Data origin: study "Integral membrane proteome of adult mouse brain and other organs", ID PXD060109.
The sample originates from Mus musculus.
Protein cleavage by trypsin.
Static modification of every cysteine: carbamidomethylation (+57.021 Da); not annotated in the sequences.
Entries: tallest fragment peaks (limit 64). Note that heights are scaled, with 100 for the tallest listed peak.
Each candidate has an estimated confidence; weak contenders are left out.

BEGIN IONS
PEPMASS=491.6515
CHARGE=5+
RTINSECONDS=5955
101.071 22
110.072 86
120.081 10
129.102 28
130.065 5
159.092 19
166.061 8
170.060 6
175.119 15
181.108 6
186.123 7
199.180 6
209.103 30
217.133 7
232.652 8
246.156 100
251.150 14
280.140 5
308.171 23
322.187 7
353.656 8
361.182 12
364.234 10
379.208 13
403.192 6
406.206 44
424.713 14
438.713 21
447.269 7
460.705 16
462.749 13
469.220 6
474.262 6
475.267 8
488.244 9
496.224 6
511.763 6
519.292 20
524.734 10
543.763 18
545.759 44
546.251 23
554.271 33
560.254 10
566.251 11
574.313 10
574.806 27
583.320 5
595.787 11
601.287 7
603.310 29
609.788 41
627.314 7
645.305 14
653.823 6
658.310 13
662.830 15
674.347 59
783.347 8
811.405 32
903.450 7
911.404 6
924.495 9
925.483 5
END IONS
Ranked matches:
  VAHALCSHVDQAQLLHALEDAR, probability 0.99
Mods: only the fixed ones
Chemical formula: C104H168N34O33S
Precursor error: -0.9 ppm
Matched intensity: 66%
Bond coverage: 15 of 21
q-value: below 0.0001
Protein's organism: Mus musculus
Fragment annotation:
  246.156 y2+
  110.072 immonium H
  674.347 y6+
  545.759 b10++
  406.206 y7++
  609.788 b11++
  811.405 y7+
  209.103 int. AH
  603.310 y5+
  574.806 y10-NH3++
  308.171 b3+
  101.071 immonium Q
  438.713 b8++
  519.292 y9++
  175.119 y1+
  251.150 int. LH
  645.305 b12++
  379.208 b4+
  462.749 y8++
  361.182 y3+
  574.313 y10-H2O++
  364.234 int. LLH
  924.495 y8+
  488.244 b9++
  322.187 int. HAL
  181.108 int. AH-CO
  583.320 y10++
  280.140 int. AHA